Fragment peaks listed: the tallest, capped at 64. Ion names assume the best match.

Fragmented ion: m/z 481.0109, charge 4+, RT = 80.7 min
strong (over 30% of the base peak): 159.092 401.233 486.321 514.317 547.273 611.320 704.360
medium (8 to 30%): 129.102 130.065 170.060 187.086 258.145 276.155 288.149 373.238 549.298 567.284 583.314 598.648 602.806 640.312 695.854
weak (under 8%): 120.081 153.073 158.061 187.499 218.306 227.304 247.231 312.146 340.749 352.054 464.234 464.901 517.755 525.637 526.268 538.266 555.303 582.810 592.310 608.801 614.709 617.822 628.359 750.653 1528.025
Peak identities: 276.155 is y2 +EK, 526.268 is y8^2+, 582.810 is y9^2+ +L, 611.320 is y10^2+ +G, 704.360 is y11^2+ +W, 288.149 is b2 +RM, 401.233 is b3 +L, 514.317 is b4 +L, 549.298 is b13^3+, 592.310 is b14^3+ +E, 129.102 is y1-H2O, 258.145 is y2-H2O, 517.755 is y8-NH3^2+, 602.806 is y10-NH3^2+, 373.238 is a3, 486.321 is a4, 120.081 is immonium F, 159.092 is immonium W, 583.314 is y9^2+ 13C
Assignment: RMLLWGLFRSNRDEK (99%)
Precursor mass error: -0.4 ppm; Matched intensity: 72%; Bond coverage: 8 of 14; From protein: DmX-like protein 2 isoform X1 (LOC113503468, A0A7E5WLM7); Location: 1786-1800; Observed mass: 1920.014 Da; Residues whose order the peaks leave open: R1-M2, F8-D13

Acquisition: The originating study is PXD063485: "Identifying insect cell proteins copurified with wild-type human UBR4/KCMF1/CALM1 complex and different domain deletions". Sample organism: Trichoplusia ni. The sample: strain: High Five cells; material: purified recombinant human UBR4/KCMF1/CALM1 complex with copurified insect proteins; extract: HisTrap affinity and size-exclusion purification. The digesting enzyme was trypsin. Spectra from Orbitrap Exploris 480, fragmentation method HCD.